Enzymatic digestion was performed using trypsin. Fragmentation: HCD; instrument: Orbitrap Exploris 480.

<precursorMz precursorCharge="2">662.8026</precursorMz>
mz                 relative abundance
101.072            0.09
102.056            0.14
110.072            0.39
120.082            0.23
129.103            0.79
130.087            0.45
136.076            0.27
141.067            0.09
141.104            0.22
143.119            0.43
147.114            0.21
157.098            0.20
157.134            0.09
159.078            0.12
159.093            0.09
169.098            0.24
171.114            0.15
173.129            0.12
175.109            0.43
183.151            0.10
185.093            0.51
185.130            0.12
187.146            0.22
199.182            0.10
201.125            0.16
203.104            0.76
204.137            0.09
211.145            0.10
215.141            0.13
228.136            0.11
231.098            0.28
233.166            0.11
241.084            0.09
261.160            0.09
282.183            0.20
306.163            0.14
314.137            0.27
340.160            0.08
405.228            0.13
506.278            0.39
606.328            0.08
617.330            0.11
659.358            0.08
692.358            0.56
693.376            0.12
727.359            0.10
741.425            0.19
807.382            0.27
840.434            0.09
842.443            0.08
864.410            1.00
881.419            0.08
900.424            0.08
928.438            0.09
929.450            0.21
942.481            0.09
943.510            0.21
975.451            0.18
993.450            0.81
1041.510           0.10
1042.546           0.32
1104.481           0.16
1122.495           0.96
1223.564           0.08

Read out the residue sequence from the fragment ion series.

Precursor m/z 662.8026 at 2+ works out to 1323.591 Da neutral mass.

Beginning at water plus a proton (19.018), read the y ions from the C-terminus:
y2 306.163: +287.145 = a gap, perhaps M + R, or T + W
y3 405.228: +99.065 = V
y4 506.278: +101.050 = T
y5 692.358: +186.080 = W
y6 807.382: +115.024 = D
y7 864.410: +57.028 = G
y8 993.450: +129.040 = E
y9 1122.495: +129.045 = E
From the final y ion to the full peptide (MH+): 202.10 = possibly T + T

Putting the steps together: [gap 202.10]EEGDWTV[gap 287.145]. This is not a full sequence.

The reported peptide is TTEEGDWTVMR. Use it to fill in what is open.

202.10: TT, 202.095 by calculation
287.145: MR, 287.142 by calculation
The whole peptide comes to 1323.577 Da, against 1323.591 measured.

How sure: 99%
Identified fragments: 306.163 y2, 405.228 y3, 506.278 y4, 692.358 y5, 807.382 y6, 864.410 y7, 993.450 y8, 1122.495 y9, 203.104 b2, 1104.481 y9-H2O, 185.093 b2-H2O, 314.137 b3-H2O, 175.109 a2, 173.129 int TV-CO, 201.125 int TV, 231.098 int TE, 102.056 imm(E), 159.093 imm(W)